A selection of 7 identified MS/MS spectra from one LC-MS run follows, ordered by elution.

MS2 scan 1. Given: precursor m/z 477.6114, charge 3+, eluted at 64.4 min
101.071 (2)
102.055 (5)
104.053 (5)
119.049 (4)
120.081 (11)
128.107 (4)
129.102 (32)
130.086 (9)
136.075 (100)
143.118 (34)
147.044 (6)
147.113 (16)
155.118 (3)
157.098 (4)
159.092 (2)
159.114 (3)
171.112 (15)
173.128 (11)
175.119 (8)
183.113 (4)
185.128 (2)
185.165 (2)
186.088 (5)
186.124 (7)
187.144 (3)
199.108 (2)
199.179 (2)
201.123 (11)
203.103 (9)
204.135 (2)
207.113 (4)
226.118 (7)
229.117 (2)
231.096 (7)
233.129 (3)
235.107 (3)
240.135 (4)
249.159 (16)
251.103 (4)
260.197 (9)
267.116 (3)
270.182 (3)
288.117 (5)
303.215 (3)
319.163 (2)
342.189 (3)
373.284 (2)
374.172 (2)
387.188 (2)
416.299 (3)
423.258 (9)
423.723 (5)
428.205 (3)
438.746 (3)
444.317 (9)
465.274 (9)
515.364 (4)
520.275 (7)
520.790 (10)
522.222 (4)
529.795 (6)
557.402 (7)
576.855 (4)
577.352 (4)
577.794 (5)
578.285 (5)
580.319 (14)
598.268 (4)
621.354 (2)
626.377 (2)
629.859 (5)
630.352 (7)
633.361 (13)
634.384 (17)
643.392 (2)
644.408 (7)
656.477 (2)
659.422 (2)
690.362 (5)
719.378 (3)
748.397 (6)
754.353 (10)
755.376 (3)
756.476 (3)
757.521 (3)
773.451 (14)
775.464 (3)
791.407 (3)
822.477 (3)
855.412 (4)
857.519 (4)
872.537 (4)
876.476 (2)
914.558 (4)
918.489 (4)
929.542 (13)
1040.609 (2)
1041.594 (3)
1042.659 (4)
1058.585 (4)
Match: YPQKEEVIALLK - 0.99
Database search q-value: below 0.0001
Marked peaks: 147.113 = y1 +K, 260.197 = y2 +L, 373.284 = y3 +L, 187.144 = y3++, 444.317 = y4 +A, 557.402 = y5 +I, 656.477 = y6 +V, 914.558 = y8 +EE, 1042.659 = y9 +K, 634.384 = y11++ +PQ, 423.258 = y11+++, 129.102 = y1-H2O, 130.086 = y1-NH3, 576.855 = y10-H2O++, 577.352 = y10-NH3++, 233.129 = a2, 387.188 = int KEE, 101.071 = imm. Q, 102.055 = imm. E, 136.075 = imm. Y

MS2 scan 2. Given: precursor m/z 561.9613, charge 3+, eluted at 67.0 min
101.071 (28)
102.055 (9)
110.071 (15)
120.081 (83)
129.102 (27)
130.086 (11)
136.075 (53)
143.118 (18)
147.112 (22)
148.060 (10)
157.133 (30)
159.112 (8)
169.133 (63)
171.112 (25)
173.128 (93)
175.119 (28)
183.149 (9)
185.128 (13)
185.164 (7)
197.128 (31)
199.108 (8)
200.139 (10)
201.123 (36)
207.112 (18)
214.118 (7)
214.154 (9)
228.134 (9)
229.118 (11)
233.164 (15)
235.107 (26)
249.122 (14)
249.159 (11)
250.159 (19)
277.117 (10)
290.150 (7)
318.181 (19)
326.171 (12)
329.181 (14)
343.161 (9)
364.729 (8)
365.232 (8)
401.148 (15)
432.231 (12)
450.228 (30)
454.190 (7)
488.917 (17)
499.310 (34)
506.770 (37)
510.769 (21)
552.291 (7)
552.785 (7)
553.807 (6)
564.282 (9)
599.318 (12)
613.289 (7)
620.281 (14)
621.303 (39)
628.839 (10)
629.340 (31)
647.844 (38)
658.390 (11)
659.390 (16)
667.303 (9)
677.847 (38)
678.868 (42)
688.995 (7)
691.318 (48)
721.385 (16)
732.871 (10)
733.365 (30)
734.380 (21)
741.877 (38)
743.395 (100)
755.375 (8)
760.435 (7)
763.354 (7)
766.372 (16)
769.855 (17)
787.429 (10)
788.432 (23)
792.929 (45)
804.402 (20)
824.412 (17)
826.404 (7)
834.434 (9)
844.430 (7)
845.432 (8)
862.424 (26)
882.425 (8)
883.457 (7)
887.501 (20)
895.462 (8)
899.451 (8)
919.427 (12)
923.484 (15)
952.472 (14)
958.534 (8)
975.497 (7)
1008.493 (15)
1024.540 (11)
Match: SIQINDLPGMDPARR at M+1 - 0.90
Marked peaks: 175.119 = y1 +R, 499.310 = y4 +PAR, 250.159 = y4++, 899.451 = y8, 450.228 = y8++, 506.770 = y9++ +L, 564.282 = y10++ +D, 621.303 = y11++ +N, 677.847 = y12++ +I, 741.877 = y13++ +Q, 201.123 = b2 +SI, 329.181 = b3 +Q, 882.425 = y8-NH3, 732.871 = y13-H2O++, 733.365 = y13-NH3++, 173.128 = a2, 326.171 = int DLP, 343.161 = int IND, 401.148 = int PGMD, 101.071 = imm. Q
Further peaks fit a co-eluting peptide: LGFIAQEMGR, 2+, precursor 561.29. Ions: 171.112 = b2, 318.181 = b3, 620.281 = y5, 691.318 = y6, 804.402 = y7, 1008.493 = y9

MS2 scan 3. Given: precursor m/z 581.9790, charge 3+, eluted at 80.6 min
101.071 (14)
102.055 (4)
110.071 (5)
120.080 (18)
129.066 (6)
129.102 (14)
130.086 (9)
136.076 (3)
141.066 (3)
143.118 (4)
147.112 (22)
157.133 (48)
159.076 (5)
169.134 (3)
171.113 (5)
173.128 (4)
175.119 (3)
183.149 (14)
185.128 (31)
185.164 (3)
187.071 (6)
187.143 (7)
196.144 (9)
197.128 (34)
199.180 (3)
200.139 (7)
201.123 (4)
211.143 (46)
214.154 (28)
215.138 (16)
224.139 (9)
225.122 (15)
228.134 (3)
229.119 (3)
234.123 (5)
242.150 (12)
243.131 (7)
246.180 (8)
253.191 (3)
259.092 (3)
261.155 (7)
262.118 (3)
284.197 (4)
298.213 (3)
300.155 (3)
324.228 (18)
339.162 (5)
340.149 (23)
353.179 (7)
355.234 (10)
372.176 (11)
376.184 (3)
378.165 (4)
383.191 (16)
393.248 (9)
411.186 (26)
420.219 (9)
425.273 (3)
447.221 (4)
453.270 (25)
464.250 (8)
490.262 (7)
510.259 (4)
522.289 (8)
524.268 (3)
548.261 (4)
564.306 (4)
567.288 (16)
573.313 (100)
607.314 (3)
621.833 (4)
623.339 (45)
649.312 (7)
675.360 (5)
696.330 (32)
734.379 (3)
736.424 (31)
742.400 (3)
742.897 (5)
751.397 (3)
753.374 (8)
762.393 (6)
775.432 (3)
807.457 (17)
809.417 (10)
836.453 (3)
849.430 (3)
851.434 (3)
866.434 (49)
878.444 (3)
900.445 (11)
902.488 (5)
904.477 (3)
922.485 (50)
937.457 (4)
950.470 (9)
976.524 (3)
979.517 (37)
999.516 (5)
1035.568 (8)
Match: EIQIFHTILTTADNK - 0.90
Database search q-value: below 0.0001
Marked peaks: 147.112 = y1 +K, 261.155 = y2 +N, 376.184 = y3 +D, 447.221 = y4 +A, 548.261 = y5 +T, 649.312 = y6 +T, 762.393 = y7 +L, 976.524 = y9 +TI, 751.397 = y13++, 243.131 = b2 +EI, 742.400 = b13++, 129.102 = y1-H2O, 130.086 = y1-NH3, 621.833 = y11-H2O++, 742.897 = y13-NH3++, 225.122 = b2-H2O, 353.179 = b3-H2O, 851.434 = b7-H2O, 102.055 = a1, 215.138 = a2, 101.071 = imm. Q, 110.071 = imm. H, 120.080 = imm. F
Further peaks fit a co-eluting peptide: QLDALTEFVK, 2+, precursor 582.32. Ions: 242.150 = b2, 246.180 = y2, 393.248 = y3, 522.289 = y4, 623.339 = y5, 736.424 = y6, 807.457 = y7, 922.485 = y8, 1035.568 = y9

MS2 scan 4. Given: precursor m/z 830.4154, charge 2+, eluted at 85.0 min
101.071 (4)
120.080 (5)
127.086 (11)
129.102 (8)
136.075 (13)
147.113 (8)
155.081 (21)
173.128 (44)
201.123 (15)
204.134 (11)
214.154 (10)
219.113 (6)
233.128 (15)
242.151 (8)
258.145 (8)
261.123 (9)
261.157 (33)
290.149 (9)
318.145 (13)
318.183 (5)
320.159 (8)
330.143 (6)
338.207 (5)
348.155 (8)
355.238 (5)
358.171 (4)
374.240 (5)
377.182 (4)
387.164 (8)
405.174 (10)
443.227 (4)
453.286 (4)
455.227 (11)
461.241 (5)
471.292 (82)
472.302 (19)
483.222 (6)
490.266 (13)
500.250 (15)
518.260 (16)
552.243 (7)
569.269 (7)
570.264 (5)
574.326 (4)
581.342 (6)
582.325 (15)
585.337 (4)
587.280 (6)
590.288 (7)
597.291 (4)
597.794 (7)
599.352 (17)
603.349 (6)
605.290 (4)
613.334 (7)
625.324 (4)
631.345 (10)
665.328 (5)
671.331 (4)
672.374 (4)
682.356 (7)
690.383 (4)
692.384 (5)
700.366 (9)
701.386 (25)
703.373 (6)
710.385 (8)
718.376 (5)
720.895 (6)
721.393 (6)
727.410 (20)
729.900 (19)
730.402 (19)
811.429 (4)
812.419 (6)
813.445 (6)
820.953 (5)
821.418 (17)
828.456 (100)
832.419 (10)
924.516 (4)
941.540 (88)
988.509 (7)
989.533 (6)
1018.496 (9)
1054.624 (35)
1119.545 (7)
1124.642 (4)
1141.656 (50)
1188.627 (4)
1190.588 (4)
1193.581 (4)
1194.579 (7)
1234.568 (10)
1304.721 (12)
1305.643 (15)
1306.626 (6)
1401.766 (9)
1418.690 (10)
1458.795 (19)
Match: QLLADTWEIADQTR - 0.90
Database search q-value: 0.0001
Marked peaks: 590.288 = y5, 703.373 = y6 +I, 832.419 = y7 +E, 1018.496 = y8 +W, 1119.545 = y9 +T, 1234.568 = y10 +D, 1418.690 = y12 +LA, 242.151 = b2 +QL, 355.238 = b3 +L, 338.207 = b3-NH3, 625.324 = b6-NH3, 101.071 = a1, 214.154 = a2, 821.418 = precursor-H2O++
Further peaks fit a co-eluting peptide: SIGPYSLITQQPLGGK, 2+, precursor 829.96. Ions: 147.113 = y1, 201.123 = b2, 204.134 = y2, 258.145 = b3, 261.157 = y3, 374.240 = y4, 471.292 = y5, 518.260 = b5, 599.352 = y6, 605.290 = b6, 718.376 = b7, 727.410 = y7, 828.456 = y8, 941.540 = y9, 1054.624 = y10, 1141.656 = y11, 1188.627 = b11, 1304.721 = y12, 1401.766 = y13, 1458.795 = y14

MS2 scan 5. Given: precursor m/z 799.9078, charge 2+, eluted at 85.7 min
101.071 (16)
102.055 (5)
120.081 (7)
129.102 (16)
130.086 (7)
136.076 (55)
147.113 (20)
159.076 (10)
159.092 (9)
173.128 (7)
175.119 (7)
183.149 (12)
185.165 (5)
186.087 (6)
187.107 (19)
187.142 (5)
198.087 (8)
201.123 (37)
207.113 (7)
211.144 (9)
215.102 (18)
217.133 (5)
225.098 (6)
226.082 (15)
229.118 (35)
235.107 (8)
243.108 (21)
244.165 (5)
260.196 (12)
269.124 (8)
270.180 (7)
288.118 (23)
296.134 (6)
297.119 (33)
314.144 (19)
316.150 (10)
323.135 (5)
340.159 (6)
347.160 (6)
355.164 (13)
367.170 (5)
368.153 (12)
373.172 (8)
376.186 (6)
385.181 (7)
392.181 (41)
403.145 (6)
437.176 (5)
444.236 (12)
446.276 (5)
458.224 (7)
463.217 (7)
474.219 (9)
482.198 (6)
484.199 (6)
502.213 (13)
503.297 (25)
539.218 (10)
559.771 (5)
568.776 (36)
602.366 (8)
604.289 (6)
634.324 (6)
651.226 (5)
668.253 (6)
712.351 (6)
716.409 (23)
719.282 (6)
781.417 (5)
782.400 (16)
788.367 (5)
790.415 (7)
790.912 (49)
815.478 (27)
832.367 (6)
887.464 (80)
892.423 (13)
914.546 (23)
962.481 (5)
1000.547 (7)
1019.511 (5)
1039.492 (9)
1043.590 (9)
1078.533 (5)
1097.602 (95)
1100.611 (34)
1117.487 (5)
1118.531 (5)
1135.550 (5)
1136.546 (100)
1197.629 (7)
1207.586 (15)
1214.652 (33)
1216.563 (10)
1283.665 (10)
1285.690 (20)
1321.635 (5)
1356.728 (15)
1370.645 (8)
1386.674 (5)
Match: DVTGEPLPGVNIMEK - 0.99
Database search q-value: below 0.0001
Marked peaks: 147.113 = y1 +K, 634.324 = y5, 790.415 = y7 +GV, 887.464 = y8 +P, 444.236 = y8++, 1000.547 = y9 +L, 1097.602 = y10 +P, 1283.665 = y12 +GE, 215.102 = b2 +DV, 316.150 = b3 +T, 373.172 = b4 +G, 502.213 = b5 +E, 712.351 = b7 +PL, 129.102 = y1-H2O, 130.086 = y1-NH3, 355.164 = b4-H2O, 484.199 = b5-H2O, 187.107 = a2, 474.219 = a5, 288.118 = int TGE, 102.055 = imm. E
Further peaks fit a co-eluting peptide: DIYAPFTDEEISAK, 2+, precursor 799.88. Ions: 229.118 = b2, 392.181 = b3, 463.217 = b4, 892.423 = y8, 1039.492 = y9, 1136.546 = y10, 1207.586 = y11, 1370.645 = y12

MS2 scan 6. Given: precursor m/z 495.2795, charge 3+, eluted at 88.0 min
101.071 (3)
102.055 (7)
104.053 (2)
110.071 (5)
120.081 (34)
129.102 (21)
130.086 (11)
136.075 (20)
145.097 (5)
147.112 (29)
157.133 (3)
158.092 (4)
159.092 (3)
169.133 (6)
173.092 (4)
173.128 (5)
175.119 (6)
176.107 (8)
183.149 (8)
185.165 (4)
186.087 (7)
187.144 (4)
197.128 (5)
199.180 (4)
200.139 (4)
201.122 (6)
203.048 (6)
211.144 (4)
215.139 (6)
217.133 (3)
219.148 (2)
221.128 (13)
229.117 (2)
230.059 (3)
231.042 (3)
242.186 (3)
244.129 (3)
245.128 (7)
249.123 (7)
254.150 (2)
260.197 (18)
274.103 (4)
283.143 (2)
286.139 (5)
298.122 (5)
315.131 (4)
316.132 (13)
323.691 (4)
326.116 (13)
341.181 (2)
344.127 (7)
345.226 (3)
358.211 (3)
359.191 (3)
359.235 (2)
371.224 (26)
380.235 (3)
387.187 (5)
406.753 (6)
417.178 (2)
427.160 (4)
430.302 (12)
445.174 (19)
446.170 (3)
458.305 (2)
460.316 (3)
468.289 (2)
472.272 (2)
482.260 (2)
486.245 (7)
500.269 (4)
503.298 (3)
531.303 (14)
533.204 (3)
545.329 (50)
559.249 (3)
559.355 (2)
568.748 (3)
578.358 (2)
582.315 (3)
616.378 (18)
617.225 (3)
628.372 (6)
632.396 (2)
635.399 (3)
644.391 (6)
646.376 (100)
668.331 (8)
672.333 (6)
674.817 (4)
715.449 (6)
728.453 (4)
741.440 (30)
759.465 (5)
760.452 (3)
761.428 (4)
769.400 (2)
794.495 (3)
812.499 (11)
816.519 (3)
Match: NAEPFLPVGTVIAR - 0.90
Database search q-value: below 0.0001
Marked peaks: 175.119 = y1 +R, 359.235 = y3 +IA, 458.305 = y4 +V, 559.355 = y5 +T, 616.378 = y6 +G, 715.449 = y7 +V, 812.499 = y8 +P, 406.753 = y8++, 186.087 = b2 +NA, 315.131 = b3 +E, 559.249 = b5 +PF, 672.333 = b6 +L, 769.400 = b7 +P, 794.495 = y8-H2O, 158.092 = a2, 102.055 = imm. E, 120.081 = imm. F

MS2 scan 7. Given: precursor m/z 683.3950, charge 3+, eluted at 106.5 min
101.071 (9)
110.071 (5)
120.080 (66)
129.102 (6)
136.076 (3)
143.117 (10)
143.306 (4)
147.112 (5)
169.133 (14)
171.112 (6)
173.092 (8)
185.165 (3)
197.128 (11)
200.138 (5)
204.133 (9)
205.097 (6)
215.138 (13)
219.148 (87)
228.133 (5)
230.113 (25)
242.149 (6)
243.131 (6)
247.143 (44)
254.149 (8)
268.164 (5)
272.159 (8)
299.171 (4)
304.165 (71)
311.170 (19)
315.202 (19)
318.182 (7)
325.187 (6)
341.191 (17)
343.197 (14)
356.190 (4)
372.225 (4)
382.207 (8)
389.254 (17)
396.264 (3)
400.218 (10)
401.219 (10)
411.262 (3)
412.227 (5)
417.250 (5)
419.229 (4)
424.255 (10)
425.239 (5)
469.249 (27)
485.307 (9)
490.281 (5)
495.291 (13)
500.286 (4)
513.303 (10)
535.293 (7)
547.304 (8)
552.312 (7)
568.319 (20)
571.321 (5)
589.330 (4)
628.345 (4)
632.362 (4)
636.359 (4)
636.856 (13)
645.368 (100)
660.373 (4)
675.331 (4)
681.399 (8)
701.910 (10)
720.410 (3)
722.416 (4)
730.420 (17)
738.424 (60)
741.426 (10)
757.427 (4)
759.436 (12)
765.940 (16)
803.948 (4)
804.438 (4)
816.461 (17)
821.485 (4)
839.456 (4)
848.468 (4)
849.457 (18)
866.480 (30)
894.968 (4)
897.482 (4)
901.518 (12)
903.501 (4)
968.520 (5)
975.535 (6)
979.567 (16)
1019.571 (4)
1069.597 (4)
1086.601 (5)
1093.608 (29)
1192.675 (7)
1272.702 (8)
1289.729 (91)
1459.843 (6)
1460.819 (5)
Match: VFGLTAGLPVNLQGLVGAHGK - 0.99
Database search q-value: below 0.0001
Marked peaks: 147.112 = y1 +K, 204.133 = y2 +G, 341.191 = y3 +H, 412.227 = y4 +A, 469.249 = y5 +G, 568.319 = y6 +V, 681.399 = y7 +L, 738.424 = y8 +G, 866.480 = y9 +Q, 979.567 = y10 +L, 490.281 = y10++, 1093.608 = y11 +N, 547.304 = y11++, 1192.675 = y12 +V, 1289.729 = y13 +P, 645.368 = y13++, 701.910 = y14++ +L, 1459.843 = y15 +G, 730.420 = y15++, 765.940 = y16++ +A, 816.461 = y17++ +T, 901.518 = y19++ +GL, 247.143 = b2 +VF, 304.165 = b3 +G, 417.250 = b4 +L, 589.330 = b6 +TA, 759.436 = b8 +GL, 1069.597 = b11 +PVN, 129.102 = y1-H2O, 849.457 = y9-NH3, 1272.702 = y13-NH3, 636.856 = y13-NH3++, 757.427 = y16-NH3++, 500.286 = b5-H2O, 571.321 = b6-H2O, 628.345 = b7-H2O, 741.426 = b8-H2O, 219.148 = a2, 389.254 = a4, 143.117 = int GL-CO, 169.133 = int PV-CO, 171.112 = int GL, 173.092 = int TA, 197.128 = int PV, 200.138 = int NL-CO, 205.097 = int FG, 215.138 = int LT, 228.133 = int NL, 230.113 = int TAG, 242.149 = int LQ, 254.149 = int GLT-H2O, 268.164 = int GLP, 272.159 = int GLT, 299.171 = int LQG, 311.170 = int PVN, 318.182 = int FGL, 343.197 = int GLTA, 356.190 = int NLQ, 419.229 = int FGLT, 424.255 = int LPVN, 552.312 = int PVNLQ, 101.071 = imm. Q, 110.071 = imm. H, 120.080 = imm. F

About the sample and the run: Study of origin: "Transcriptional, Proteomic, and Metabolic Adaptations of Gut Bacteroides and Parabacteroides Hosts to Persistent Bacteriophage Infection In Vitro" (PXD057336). Enzyme used for proteolysis: trypsin. These are HCD spectra acquired on Orbitrap Exploris 480.